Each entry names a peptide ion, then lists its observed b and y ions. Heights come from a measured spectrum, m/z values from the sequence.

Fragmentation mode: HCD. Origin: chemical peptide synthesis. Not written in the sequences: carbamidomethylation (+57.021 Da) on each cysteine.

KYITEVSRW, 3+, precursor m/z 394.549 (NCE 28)
Mz 821.4404, ab 20, annotation b7; Mz 734.4083, ab 10, annotation b6
Mz 676.3413, ab 110, annotation y5; Mz 635.3399, ab 310, annotation b5
Mz 547.2987, ab 570, annotation y4; Mz 506.2973, ab 130, annotation b4
Mz 448.2303, ab 1000, annotation y3; Mz 405.2496, ab 160, annotation b3
Mz 361.1983, ab 60, annotation y2; Mz 292.1656, ab 70, annotation b2
Mz 274.1530, ab 60, annotation y4++; Mz 205.0972, ab 110, annotation y1

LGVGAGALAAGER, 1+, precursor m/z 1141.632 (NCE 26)
Mz 971.5269, ab 150, annotation y11; Mz 967.5208, ab 360, annotation b12
Mz 872.4584, ab 120, annotation y10; Mz 781.4567, ab 230, annotation b10
Mz 744.3999, ab 120, annotation y8; Mz 710.4196, ab 300, annotation b9
Mz 639.3824, ab 240, annotation b8; Mz 616.3413, ab 110, annotation y6
Mz 526.2984, ab 230, annotation b7; Mz 503.2572, ab 180, annotation y5
Mz 432.2201, ab 150, annotation y4; Mz 175.1190, ab 1000, annotation y1

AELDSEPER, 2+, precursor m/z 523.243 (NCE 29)
Mz 974.4425, ab 30, annotation y8; Mz 845.4000, ab 1000, annotation y7
Mz 732.3159, ab 860, annotation y6; Mz 617.2889, ab 660, annotation y5
Mz 530.2569, ab 110, annotation y4; Mz 429.1980, ab 30, annotation b4
Mz 423.2036, ab 60, annotation y7++; Mz 401.2143, ab 420, annotation y3
Mz 314.1711, ab 70, annotation b3; Mz 201.0870, ab 790, annotation b2
Mz 175.1190, ab 50, annotation y1

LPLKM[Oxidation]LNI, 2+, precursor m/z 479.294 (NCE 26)
Mz 844.4961, ab 140, annotation y7; Mz 826.4855, ab 70, annotation b7
Mz 747.4433, ab 130, annotation y6; Mz 712.4426, ab 60, annotation b6
Mz 634.3593, ab 60, annotation y5; Mz 599.3585, ab 30, annotation b5
Mz 452.3231, ab 10, annotation b4; Mz 422.7517, ab 1000, annotation y7++
Mz 413.7464, ab 100, annotation b7++; Mz 324.2282, ab 20, annotation b3
Mz 246.1448, ab 50, annotation y2; Mz 211.1441, ab 80, annotation b2
Mz 132.1019, ab 50, annotation y1

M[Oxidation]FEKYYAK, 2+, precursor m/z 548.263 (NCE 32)
Mz 949.4124, ab 220, annotation b7; Mz 948.4825, ab 350, annotation y7
Mz 878.3753, ab 200, annotation b6; Mz 801.4141, ab 990, annotation y6
Mz 715.3120, ab 230, annotation b5; Mz 672.3715, ab 570, annotation y5
Mz 552.2487, ab 90, annotation b4; Mz 544.2766, ab 570, annotation y4
Mz 474.7449, ab 270, annotation y7++; Mz 424.1537, ab 390, annotation b3
Mz 401.2107, ab 40, annotation y6++; Mz 381.2133, ab 370, annotation y3
Mz 295.1111, ab 330, annotation b2; Mz 218.1499, ab 580, annotation y2
Mz 147.1128, ab 1000, annotation y1

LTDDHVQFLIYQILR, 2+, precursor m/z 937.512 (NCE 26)
Mz 1586.8213, ab 102, annotation b13; Mz 1292.7725, ab 557, annotation y10
Mz 1193.7041, ab 1000, annotation y9; Mz 1182.6154, ab 216, annotation b10
Mz 1069.5312, ab 148, annotation b9; Mz 1065.6455, ab 398, annotation y8
Mz 956.4472, ab 182, annotation b8; Mz 918.5771, ab 193, annotation y7
Mz 830.4463, ab 205, annotation y13++; Mz 809.3788, ab 284, annotation b7
Mz 805.4930, ab 284, annotation y6; Mz 772.9328, ab 307, annotation y12++
Mz 715.4194, ab 545, annotation y11++; Mz 692.4090, ab 341, annotation y5
Mz 681.3203, ab 636, annotation b6; Mz 582.2518, ab 523, annotation b5
Mz 529.3456, ab 136, annotation y4; Mz 175.1190, ab 159, annotation y1

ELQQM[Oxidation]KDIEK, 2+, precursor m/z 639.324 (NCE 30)
Mz 1131.5350, ab 367, annotation b9; Mz 1035.5139, ab 333, annotation y8
Mz 1002.4924, ab 300, annotation b8; Mz 907.4553, ab 633, annotation y7
Mz 889.4084, ab 467, annotation b7; Mz 779.3968, ab 367, annotation y6
Mz 774.3815, ab 33, annotation b6; Mz 632.3614, ab 333, annotation y5
Mz 574.8026, ab 533, annotation y9++; Mz 566.2712, ab 67, annotation b9++
Mz 518.2606, ab 600, annotation y8++; Mz 504.2664, ab 333, annotation y4
Mz 389.2395, ab 600, annotation y3; Mz 371.1925, ab 167, annotation b3
Mz 276.1554, ab 600, annotation y2; Mz 243.1339, ab 300, annotation b2
Mz 147.1128, ab 1000, annotation y1

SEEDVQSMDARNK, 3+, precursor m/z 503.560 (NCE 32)
Mz 949.4520, ab 330, annotation y8; Mz 821.3934, ab 960, annotation y7
Mz 734.3614, ab 280, annotation y6; Mz 711.3199, ab 150, annotation y12++
Mz 646.7986, ab 1000, annotation y11++; Mz 603.3209, ab 380, annotation y5
Mz 582.2773, ab 310, annotation y10++; Mz 524.7639, ab 380, annotation y9++
Mz 488.2939, ab 410, annotation y4; Mz 475.2296, ab 310, annotation y8++
Mz 461.1514, ab 100, annotation b4; Mz 417.2568, ab 70, annotation y3
Mz 411.2003, ab 160, annotation y7++; Mz 261.1557, ab 50, annotation y2
Mz 244.6506, ab 60, annotation y4++; Mz 217.0819, ab 860, annotation b2
Mz 147.1128, ab 170, annotation y1

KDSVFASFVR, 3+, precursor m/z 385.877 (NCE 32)
Mz 726.3933, ab 60, annotation y6; Mz 648.3351, ab 30, annotation b6
Mz 579.3250, ab 600, annotation y5; Mz 577.2980, ab 180, annotation b5
Mz 508.2878, ab 1000, annotation y4; Mz 430.2296, ab 330, annotation b4
Mz 421.2558, ab 460, annotation y3; Mz 331.1612, ab 80, annotation b3
Mz 274.1874, ab 460, annotation y2; Mz 244.1292, ab 490, annotation b2
Mz 211.1315, ab 20, annotation y3++; Mz 175.1190, ab 730, annotation y1

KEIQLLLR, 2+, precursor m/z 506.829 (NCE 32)
Mz 884.5564, ab 1000, annotation y7; Mz 838.5397, ab 10, annotation b7
Mz 755.5138, ab 970, annotation y6; Mz 725.4556, ab 40, annotation b6
Mz 642.4297, ab 510, annotation y5; Mz 612.3715, ab 30, annotation b5
Mz 514.3712, ab 260, annotation y4; Mz 401.2871, ab 130, annotation y3
Mz 378.2605, ab 10, annotation y6++; Mz 371.2289, ab 90, annotation b3
Mz 288.2030, ab 70, annotation y2; Mz 258.1448, ab 70, annotation b2
Mz 175.1190, ab 150, annotation y1

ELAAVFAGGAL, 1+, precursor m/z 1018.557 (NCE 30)
Mz 816.4250, ab 200, annotation b9; Mz 702.3821, ab 220, annotation b7
Mz 634.3559, ab 110, annotation y7; Mz 631.3450, ab 270, annotation b6
Mz 535.2875, ab 400, annotation y6; Mz 484.2766, ab 540, annotation b5
Mz 388.2191, ab 140, annotation y5; Mz 385.2082, ab 1000, annotation b4
Mz 317.1819, ab 180, annotation y4; Mz 314.1711, ab 570, annotation b3
Mz 243.1339, ab 170, annotation b2; Mz 203.1390, ab 110, annotation y2
Mz 132.1019, ab 70, annotation y1

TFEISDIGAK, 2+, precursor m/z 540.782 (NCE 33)
Mz 979.5095, ab 50, annotation y9; Mz 832.4411, ab 1000, annotation y8
Mz 703.3985, ab 560, annotation y7; Mz 590.3144, ab 530, annotation y6
Mz 503.2824, ab 100, annotation y5; Mz 491.2500, ab 10, annotation b4
Mz 490.2584, ab 20, annotation y9++; Mz 388.2554, ab 370, annotation y4
Mz 378.1660, ab 250, annotation b3; Mz 295.6609, ab 10, annotation y6++
Mz 275.1714, ab 350, annotation y3; Mz 249.1234, ab 760, annotation b2
Mz 218.1499, ab 330, annotation y2; Mz 147.1128, ab 120, annotation y1

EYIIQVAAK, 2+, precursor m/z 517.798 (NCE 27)
Mz 905.5455, ab 20, annotation y8; Mz 742.4822, ab 480, annotation y7
Mz 629.3981, ab 1000, annotation y6; Mz 516.3140, ab 800, annotation y5
Mz 453.2764, ab 20, annotation y8++; Mz 406.1973, ab 70, annotation b3
Mz 388.2554, ab 320, annotation y4; Mz 371.7447, ab 150, annotation y7++
Mz 315.2027, ab 120, annotation y6++; Mz 293.1132, ab 350, annotation b2
Mz 289.1870, ab 230, annotation y3; Mz 218.1499, ab 130, annotation y2
Mz 147.1128, ab 80, annotation y1

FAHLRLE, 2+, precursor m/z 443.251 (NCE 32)
Mz 738.4257, ab 170, annotation y6; Mz 667.3886, ab 430, annotation y5
Mz 625.3569, ab 20, annotation b5; Mz 530.3297, ab 650, annotation y4
Mz 417.2456, ab 150, annotation y3; Mz 369.7165, ab 270, annotation y6++
Mz 356.1717, ab 90, annotation b3; Mz 334.1979, ab 1000, annotation y5++
Mz 313.1821, ab 50, annotation b5++; Mz 261.1445, ab 30, annotation y2
Mz 219.1128, ab 40, annotation b2; Mz 148.0604, ab 40, annotation y1